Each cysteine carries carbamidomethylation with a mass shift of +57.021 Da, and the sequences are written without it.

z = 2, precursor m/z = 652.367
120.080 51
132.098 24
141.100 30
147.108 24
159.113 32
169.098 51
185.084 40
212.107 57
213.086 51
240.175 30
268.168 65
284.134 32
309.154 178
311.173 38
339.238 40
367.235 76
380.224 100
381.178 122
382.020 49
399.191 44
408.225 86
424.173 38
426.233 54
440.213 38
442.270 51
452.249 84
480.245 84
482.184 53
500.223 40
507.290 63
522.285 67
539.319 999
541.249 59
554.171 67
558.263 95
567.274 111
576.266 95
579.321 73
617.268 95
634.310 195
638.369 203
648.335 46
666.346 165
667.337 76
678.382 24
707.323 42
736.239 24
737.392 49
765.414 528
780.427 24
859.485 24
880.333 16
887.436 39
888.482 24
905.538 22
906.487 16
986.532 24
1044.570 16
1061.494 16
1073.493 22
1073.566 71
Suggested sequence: VSPDPAVVPPNVL (99%)
PTMs: none; Formula: C60H98N14O18; Cleavages seen: 6 of 12; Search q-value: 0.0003; Neutral mass: 1302.719 Da; Order not fixed by the main ion series: V1-D4, P5-A6, P10-N11, V12-L13
Fragment assignments:
120.080 51 n/a
132.098 24 n/a
141.100 30 n/a
147.108 24 n/a
159.113 32 a2
169.098 51 b2-18
185.084 40 n/a
212.107 57 n/a
213.086 51 int PD
240.175 30 n/a
268.168 65 int PAV
284.134 32 n/a
309.154 178 int PPN
311.173 38 int PNV
339.238 40 n/a
367.235 76 int PAVV
380.224 100 n/a
381.178 122 b4-18
382.020 49 n/a
399.191 44 b4
408.225 86 int VPPN
424.173 38 n/a
426.233 54 n/a
440.213 38 n/a
442.270 51 y4
452.249 84 n/a
480.245 84 int PDPAV
482.184 53 n/a
500.223 40 n/a
507.290 63 n/a
522.285 67 y5-17
539.319 999 y5
541.249 59 n/a
554.171 67 n/a
558.263 95 n/a
567.274 111 b6
576.266 95 n/a
579.321 73 n/a
617.268 95 n/a
634.310 195 n/a
638.369 203 n/a
648.335 46 b7-18
666.346 165 b7
667.337 76 n/a
678.382 24 n/a
707.323 42 n/a
736.239 24 n/a
737.392 49 n/a
765.414 528 b8
780.427 24 n/a
859.485 24 n/a
880.333 16 n/a
887.436 39 n/a
888.482 24 n/a
905.538 22 y9
906.487 16 n/a
986.532 24 n/a
1044.570 16 n/a
1061.494 16 n/a
1073.493 22 n/a
1073.566 71 b11

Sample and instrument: Recorded for this sample: organism: Physcomitrella patens. Proteolysis was carried out with trypsin. Spectra were acquired on TripleTOF 5600.